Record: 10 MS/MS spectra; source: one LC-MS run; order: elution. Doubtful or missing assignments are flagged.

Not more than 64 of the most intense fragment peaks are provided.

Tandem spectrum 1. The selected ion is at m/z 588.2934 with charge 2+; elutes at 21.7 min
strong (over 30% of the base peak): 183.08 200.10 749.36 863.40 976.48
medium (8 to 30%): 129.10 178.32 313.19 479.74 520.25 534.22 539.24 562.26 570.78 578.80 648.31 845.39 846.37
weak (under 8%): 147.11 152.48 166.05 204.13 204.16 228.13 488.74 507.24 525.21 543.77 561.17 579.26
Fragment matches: y(1)-H2O (129.10), y(1) (147.11), b(2)-NH3 (183.08), b(2) (200.10), y(2) (204.13), internal IN (228.13), b(3) (313.19), y(8)-H2O(2+) (479.74), y(8)(2+) (488.74), y(4) (520.25), y(9)-H2O(2+) (543.77), y(5) (648.31), y(6) (749.36), y(7)-H2O (845.39), y(7)-NH3 (846.37), y(7) (863.40), y(8) (976.48)
Best hit: AQINTQH(+15.99)YGK
ID confidence: 0.75

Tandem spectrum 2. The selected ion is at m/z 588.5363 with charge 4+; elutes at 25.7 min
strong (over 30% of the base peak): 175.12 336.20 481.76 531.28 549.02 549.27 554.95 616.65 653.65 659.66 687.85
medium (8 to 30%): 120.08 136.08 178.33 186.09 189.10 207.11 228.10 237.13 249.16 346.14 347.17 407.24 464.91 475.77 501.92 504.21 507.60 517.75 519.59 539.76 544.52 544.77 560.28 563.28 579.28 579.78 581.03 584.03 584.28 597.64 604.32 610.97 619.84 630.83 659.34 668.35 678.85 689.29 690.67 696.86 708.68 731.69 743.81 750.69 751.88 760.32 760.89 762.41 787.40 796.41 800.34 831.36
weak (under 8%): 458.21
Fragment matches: imm. F (120.08), y(1) (175.12), internal GGA (186.09), b(3)-H2O (228.10), y(8)(2+) (475.77), b(5)-H2O (504.21), y(9)(2+) (531.28), y(22)(4+) (549.02), y(22)(4+)+i (549.27), y(23)(4+) (563.28), precursor-H2O(4+) (584.03), precursor-NH3(4+) (584.28), y(12)(2+) (630.83), y(20)(3+) (653.65), y(13)(2+) (659.34), y(14)-H2O(2+) (678.85), y(14)(2+) (687.85), b(7)-H2O (689.29), y(22)(3+) (731.69), y(23)(3+) (750.69), y(15)(2+) (751.88), b(8)-H2O (760.32), y(16)(2+) (787.40), b(9)-H2O (831.36)
Best hit: TGSFEGQAAQGGAAGE(-18.01)GRPPRPDR
ID confidence: 0.45
Runners-up: T(-18.01)GSFEGQAAQGGAAGEGRPPRPDR (0.15); TGSFEGQAAQGGAAGEGRPPRPD(-18.01)R (0.10); TGS(-18.01)FEGQAAQGGAAGEGRPPRPDR (0.05)

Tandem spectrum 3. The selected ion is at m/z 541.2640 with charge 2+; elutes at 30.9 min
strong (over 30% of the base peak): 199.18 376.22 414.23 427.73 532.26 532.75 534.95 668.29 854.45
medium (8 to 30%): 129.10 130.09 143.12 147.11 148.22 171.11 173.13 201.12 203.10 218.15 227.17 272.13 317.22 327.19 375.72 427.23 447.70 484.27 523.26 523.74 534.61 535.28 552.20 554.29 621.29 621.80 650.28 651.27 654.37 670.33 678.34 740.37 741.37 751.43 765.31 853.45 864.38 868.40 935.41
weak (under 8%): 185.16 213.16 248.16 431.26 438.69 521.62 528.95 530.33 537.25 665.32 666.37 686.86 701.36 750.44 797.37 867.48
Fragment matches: y(1)-H2O (129.10), y(1)-NH3 (130.09), a(2) (143.12), y(1) (147.11), b(2) (171.11), y(2)-NH3 (201.12), y(2) (218.15), y(3) (317.22), y(4)-NH3 (414.23), y(4) (431.26), y(8)-NH3(2+) (447.70), y(5) (530.33), precursor-H2O(2+) (532.26), precursor-NH3(2+) (532.75), b(5) (552.20), b(6) (651.27), b(7) (765.31), y(7) (797.37), b(8) (864.38), b(9) (935.41)
Best hit: GLNDQVNVAK, carrying an aluminium ion in place of three protons (+23.958 Da) at an undetermined site
ID confidence: 0.90

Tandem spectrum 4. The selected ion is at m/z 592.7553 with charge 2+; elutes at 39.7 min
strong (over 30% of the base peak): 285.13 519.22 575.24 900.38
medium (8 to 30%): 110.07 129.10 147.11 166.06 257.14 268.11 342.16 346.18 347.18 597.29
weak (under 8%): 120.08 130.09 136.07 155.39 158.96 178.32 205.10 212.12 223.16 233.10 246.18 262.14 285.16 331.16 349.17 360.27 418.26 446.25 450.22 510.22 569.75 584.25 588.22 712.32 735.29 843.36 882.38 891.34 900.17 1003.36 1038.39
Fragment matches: imm. H (110.07), imm. F (120.08), y(1)-H2O (129.10), y(1)-NH3 (130.09), y(1) (147.11), a(2) (257.14), y(2) (262.14), b(2) (285.13), y(3)-H2O (331.16), b(3) (342.16), y(3) (349.17), y(4) (450.22), y(9)-H2O(2+) (510.22), y(9)(2+) (519.22), precursor-NH3(2+) (584.25), b(5) (588.22), y(5) (597.29), y(6) (712.32), b(6) (735.29), y(7) (843.36), y(8)-H2O (882.38), y(8) (900.38), b(9) (1038.39)
Best hit: FHGMDFTSDK
ID confidence: 0.99
Share of listed intensity explained: 68%; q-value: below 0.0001; Taxon: Rhodotorula toruloides; Residues whose order the peaks leave open: none

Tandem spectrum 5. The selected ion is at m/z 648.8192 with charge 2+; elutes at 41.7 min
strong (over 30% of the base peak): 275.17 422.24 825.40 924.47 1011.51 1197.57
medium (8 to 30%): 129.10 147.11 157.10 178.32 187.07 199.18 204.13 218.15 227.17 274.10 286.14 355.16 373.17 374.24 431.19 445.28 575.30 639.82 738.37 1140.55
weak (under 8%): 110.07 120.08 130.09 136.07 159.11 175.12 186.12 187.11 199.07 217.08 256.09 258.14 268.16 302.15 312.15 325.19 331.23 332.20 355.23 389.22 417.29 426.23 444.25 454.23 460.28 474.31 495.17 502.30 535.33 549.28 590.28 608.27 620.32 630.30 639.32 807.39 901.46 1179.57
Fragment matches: a(2) (129.10), y(1)-NH3 (130.09), imm. Y (136.07), y(1) (147.11), b(2) (157.10), internal SV-CO (159.11), internal GQ(+0.98) (187.07), internal SV (187.11), internal Q(+0.98)S-H2O (199.07), internal Q(+0.98)S (217.08), y(2) (218.15), internal GQ(+0.98)S-H2O (256.09), a(3) (258.14), internal GQ(+0.98)S (274.10), b(3) (286.14), y(3) (331.23), b(4)-H2O (355.16), b(4) (373.17), b(5)-H2O (454.23), y(4) (460.28), internal SYDE (495.17), y(5) (575.30), y(11)-H2O(2+) (590.28), precursor-H2O(2+) (639.82), y(6) (738.37), y(7)-H2O (807.39), y(7) (825.40), y(8) (924.47), y(9) (1011.51), y(10) (1140.55), y(11)-H2O (1179.57), y(11) (1197.57)
Best hit: VGQ(+0.98)SVSYDEIAK
ID confidence: 0.99
Share of listed intensity explained: 61%; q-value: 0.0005; Residues whose order the peaks leave open: none

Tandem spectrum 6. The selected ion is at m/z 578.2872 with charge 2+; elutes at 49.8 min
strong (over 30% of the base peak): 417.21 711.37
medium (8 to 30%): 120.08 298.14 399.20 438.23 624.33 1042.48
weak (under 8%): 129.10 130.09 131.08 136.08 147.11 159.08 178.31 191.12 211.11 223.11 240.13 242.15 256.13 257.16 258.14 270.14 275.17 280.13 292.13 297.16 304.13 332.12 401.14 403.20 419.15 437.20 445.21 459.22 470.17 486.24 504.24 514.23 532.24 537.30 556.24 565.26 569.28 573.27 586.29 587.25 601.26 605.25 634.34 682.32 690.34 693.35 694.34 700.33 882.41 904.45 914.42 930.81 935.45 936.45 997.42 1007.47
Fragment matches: imm. F (120.08), y(1)-H2O (129.10), y(1)-NH3 (130.09), imm. Y (136.08), y(1) (147.11), b(2) (211.11), y(2)-H2O (257.16), y(2)-NH3 (258.14), a(3) (270.14), y(2) (275.17), b(3)-H2O (280.13), internal YQ (292.13), b(3) (298.14), internal D(-18.01)SF (332.12), a(4) (417.21), internal D(-18.01)SFS (419.15), internal SSVY (437.20), y(3) (438.23), b(4) (445.21), a(5) (504.24), b(5)-H2O (514.23), b(5) (532.24), y(4) (537.30), precursor-H2O(2+) (569.28), b(6)-H2O (601.26), y(5) (624.33), y(6)-H2O (693.35), y(6)-NH3 (694.34), b(7)-H2O (700.33), y(6) (711.37), y(9) (1042.48)
Best hit: LD(-18.01)SFSSVYQK
ID confidence: 0.80
Runners-up: LDS(-18.01)FSSVYQK (0.10)

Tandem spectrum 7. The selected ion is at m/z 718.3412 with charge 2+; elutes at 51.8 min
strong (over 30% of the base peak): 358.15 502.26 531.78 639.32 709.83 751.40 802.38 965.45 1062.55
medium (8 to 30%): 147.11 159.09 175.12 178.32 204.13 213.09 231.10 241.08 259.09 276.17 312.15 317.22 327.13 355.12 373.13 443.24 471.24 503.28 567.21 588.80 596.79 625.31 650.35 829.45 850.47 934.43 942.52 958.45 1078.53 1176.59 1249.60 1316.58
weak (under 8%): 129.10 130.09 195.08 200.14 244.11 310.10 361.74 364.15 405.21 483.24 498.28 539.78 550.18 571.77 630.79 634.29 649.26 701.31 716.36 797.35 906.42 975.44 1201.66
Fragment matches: imm. W (159.09), y(1) (175.12), internal ET-H2O (213.09), internal ET (231.10), b(2) (244.11), y(2) (276.17), b(3) (358.15), y(3) (405.21), a(4) (443.24), b(4) (471.24), y(7)(2+) (483.24), y(4) (502.26), y(8)(2+) (539.78), y(9)(2+) (596.79), y(10)(2+) (625.31), b(5) (634.29), y(5) (639.32), precursor-NH3(2+) (709.83), b(6) (797.35), y(6) (802.38), a(7) (906.42), b(7) (934.43), y(7) (965.45), y(8) (1078.53), y(10) (1249.60)
Best hit: WGNIYYHPETR
ID confidence: 0.99
Share of listed intensity explained: 45%; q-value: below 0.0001; Residues whose order the peaks leave open: none
Probably co-isolated: EENPDVTFGEIGK (2+), giving y(1) (147.11), y(2) (204.13), b(2) (259.09), y(3) (317.22), b(3) (373.13), y(5) (503.28), y(6) (650.35), y(7) (751.40), y(8) (850.47), y(10) (1062.55), y(11) (1176.59)

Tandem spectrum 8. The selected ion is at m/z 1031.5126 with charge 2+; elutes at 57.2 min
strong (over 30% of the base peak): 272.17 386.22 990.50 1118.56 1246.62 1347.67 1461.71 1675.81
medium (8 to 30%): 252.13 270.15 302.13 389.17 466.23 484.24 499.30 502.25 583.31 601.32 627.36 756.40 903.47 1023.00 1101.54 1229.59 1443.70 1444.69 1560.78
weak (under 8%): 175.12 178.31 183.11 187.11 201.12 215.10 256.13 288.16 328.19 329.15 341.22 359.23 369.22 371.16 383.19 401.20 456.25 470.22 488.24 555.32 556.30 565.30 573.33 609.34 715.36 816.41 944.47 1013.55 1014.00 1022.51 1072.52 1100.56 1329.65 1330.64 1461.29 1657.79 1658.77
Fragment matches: y(1) (175.12), b(2)-H2O (183.11), internal SV (187.11), b(2) (201.12), internal VD (215.10), b(3)-H2O (270.15), y(2) (272.17), b(3) (288.16), internal SVD (302.13), internal DVN (329.15), b(4)-H2O (369.22), y(3) (386.22), internal SSVD (389.17), internal SVDV (401.20), b(5)-H2O (484.24), y(4) (499.30), b(5) (502.25), a(6) (573.33), b(6)-H2O (583.31), b(6) (601.32), y(5) (627.36), b(7) (715.36), y(6) (756.40), b(8) (816.41), y(7) (903.47), b(9) (944.47), y(8) (990.50), precursor-H2O(2+) (1022.51), precursor-NH3(2+) (1023.00), b(10) (1072.52), y(9)-H2O (1100.56), y(9)-NH3 (1101.54), y(9) (1118.56), y(10)-NH3 (1229.59), y(10) (1246.62), y(11)-H2O (1329.65), y(11)-NH3 (1330.64), y(11) (1347.67), y(12)-H2O (1443.70), y(12)-NH3 (1444.69), y(12) (1461.71), y(13) (1560.78), y(14)-H2O (1657.79), y(14) (1675.81)
Best hit: LSSVDVNTQQSFEQLNPR
ID confidence: 0.99
Share of listed intensity explained: 89%; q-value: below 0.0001; Residues whose order the peaks leave open: L1-S2

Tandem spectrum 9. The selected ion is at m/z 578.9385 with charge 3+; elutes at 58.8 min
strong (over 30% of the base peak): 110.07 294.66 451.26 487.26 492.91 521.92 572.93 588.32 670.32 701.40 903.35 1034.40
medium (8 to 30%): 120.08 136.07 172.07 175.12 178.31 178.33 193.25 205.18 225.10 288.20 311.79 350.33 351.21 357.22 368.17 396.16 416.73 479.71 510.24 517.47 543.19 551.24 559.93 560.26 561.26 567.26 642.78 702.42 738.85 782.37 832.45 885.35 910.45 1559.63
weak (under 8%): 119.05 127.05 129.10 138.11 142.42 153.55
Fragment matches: imm. H (110.07), imm. F (120.08), imm. Y (136.07), b(2) (172.07), y(1) (175.12), internal SH (225.10), y(2) (288.20), y(4)(2+) (294.66), y(5)(2+) (351.21), a(4) (368.17), b(4) (396.16), y(6)(2+) (416.73), y(3) (451.26), y(12)(3+) (492.91), y(13)(3+) (521.92), precursor-H2O(3+) (572.93), y(4) (588.32), b(12)(2+) (642.78), y(11)(2+) (670.32), y(5) (701.40), y(12)(2+) (738.85), y(13)(2+) (782.37), y(6) (832.45), b(9)-H2O (885.35), b(9) (903.35), b(10) (1034.40)
Best hit: GNSHGFSSEMLHYLR
ID confidence: 0.99
Share of listed intensity explained: 72%; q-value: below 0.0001; Residues whose order the peaks leave open: G1-N2, G5-E9

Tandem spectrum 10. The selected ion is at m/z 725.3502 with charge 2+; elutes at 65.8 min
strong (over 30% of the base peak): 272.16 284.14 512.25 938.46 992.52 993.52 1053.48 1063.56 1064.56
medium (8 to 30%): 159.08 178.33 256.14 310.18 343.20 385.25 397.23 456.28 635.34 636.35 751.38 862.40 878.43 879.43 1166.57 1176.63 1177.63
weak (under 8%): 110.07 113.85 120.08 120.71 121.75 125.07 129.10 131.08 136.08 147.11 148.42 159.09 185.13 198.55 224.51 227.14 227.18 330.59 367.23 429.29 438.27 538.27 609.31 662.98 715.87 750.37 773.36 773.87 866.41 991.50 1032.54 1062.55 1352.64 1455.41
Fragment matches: imm. H (110.07), imm. W (159.09), a(2) (256.14), b(2) (284.14), b(3) (397.23), b(4) (512.25), y(4) (538.27), y(8) (938.46), y(9) (1053.48), y(10) (1166.57), y(11) (1352.64)
Best hit: PWLDPMTAPHER
ID confidence: 0.99
Share of listed intensity explained: 34%; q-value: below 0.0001; Residues whose order the peaks leave open: P5-A8, P9-R12

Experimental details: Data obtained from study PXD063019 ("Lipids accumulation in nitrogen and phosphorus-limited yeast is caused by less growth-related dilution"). Organisms in this study: Yarrowia lipolytica and Rhodotorula toruloides. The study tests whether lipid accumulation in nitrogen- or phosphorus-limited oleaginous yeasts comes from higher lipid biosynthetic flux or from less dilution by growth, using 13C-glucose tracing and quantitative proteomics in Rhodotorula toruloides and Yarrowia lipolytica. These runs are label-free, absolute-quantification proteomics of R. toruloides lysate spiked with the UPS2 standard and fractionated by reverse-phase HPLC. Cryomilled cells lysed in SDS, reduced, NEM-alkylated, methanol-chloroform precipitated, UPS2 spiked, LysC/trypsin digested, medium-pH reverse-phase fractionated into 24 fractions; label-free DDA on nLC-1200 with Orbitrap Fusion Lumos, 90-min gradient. Conditions of this sample: strain: IFO0880; material: cells; method: label-free data-dependent acquisition, Orbitrap Fusion Lumos. Cleavage enzyme: trypsin. Dissociation method: HCD.